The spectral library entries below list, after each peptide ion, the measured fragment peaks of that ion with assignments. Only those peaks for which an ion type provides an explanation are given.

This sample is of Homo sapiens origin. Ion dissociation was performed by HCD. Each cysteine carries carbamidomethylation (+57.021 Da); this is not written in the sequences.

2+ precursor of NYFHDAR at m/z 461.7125
• 110.0718 : 11 immonium H
• 120.0812 : 17 immonium F
• 136.0760 : 38 immonium Y
• 175.1194 : 11 y1+
• 246.1566 : 99 y2+
• 249.6250 : 25 y4++
• 250.1192 : 96 a2+
• 253.0932 : 8 int. HD
• 260.1042 : 4 b2-H2O+
• 261.0867 : 5 b2-NH3+
• 278.1139 : 23 b2+
• 285.1346 : 9 int. FH
• 323.1593 : 22 y5++
• 361.1836 : 25 y3+
• 400.1620 : 7 int. FHD
• 404.6911 : 10 y6++
• 425.1819 : 9 b3+
• 453.1987 : 10 p-NH3++
• 498.2431 : 63 y4+
• 628.2869 : 4 y5-NH3+
• 645.3110 : 100 y5+
• 677.2665 : 6 b5+
• 808.3765 : 7 y6+
Assignment confidence: near certain, 99%

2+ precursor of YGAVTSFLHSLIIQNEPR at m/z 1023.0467
• 110.0715 : 10 immonium H
• 136.0756 : 9 immonium Y
• 175.1188 : 8 y1+
• 221.0917 : 24 b2+
• 255.1446 : 11 y2-NH3+
• 272.1713 : 67 y2+
• 292.1286 : 52 b3+
• 363.2023 : 18 a4+
• 391.1982 : 9 b4+
• 515.2579 : 12 y4+
• 603.8314 : 11 y10++
• 643.3153 : 30 y5+
• 708.3342 : 9 b7-H2O+
• 756.3970 : 39 y6+
• 777.4213 : 9 y13++
• 777.9258 : 10 y13++ M+1
• 827.9482 : 13 y14++
• 828.4493 : 19 y14++ M+1
• 869.4830 : 34 y7+
• 948.4944 : 8 a9+
• 976.4888 : 20 b9+
• 982.5670 : 30 y8+
• 1014.0386 : 17 p-H2O++
• 1014.5380 : 33 p-NH3++
• 1063.5209 : 13 b10+
• 1069.5984 : 81 y9+
• 1158.5951 : 9 b11-H2O+
• 1176.6091 : 8 b11+
• 1206.6582 : 100 y10+
• 1289.6898 : 13 b12+
• 1319.7428 : 38 y11+
• 1402.7733 : 7 b13+
• 1466.8105 : 17 y12+
• 1467.8146 : 19 y12+ M+1
• 1553.8435 : 16 y13+
• 1554.8450 : 23 y13+ M+1
• 1654.8965 : 17 y14+
• 1655.8916 : 24 y14+ M+1
Assignment confidence: near certain, 99%

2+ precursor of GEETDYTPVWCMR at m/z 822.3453
• 136.0757 : 27 immonium Y
• 159.0764 : 13 a2+
• 159.0917 : 8 immonium W
• 175.1190 : 15 y1+
• 187.0713 : 24 b2+
• 217.0824 : 7 int. TD
• 316.1137 : 9 b3+
• 466.1887 : 8 y3+
• 652.2666 : 14 y4+
• 848.3895 : 100 y6+
• 949.4365 : 33 y7+
• 1112.4993 : 26 y8+
• 1227.5317 : 17 y9+
• 1328.5734 : 12 y10+
Assignment confidence: near certain, 99%

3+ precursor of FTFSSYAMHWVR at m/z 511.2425
• 110.0706 : 5 immonium H
• 120.0803 : 100 immonium F
• 136.0753 : 10 immonium Y
• 175.1185 : 6 y1+
• 221.1278 : 50 a2+
• 231.1109 : 9 b2-H2O+
• 249.1231 : 14 b2+
• 274.1871 : 4 y2+
• 299.1669 : 3 y4++
• 460.2646 : 9 y3+
• 525.2553 : 6 y8++
• 568.7643 : 8 y9++
• 597.3253 : 8 y4+
• 642.3091 : 4 y10++
• 728.3736 : 6 y5+
• 1049.5004 : 7 y8+
• 1136.5217 : 17 y9+
Assignment confidence: near certain, 99%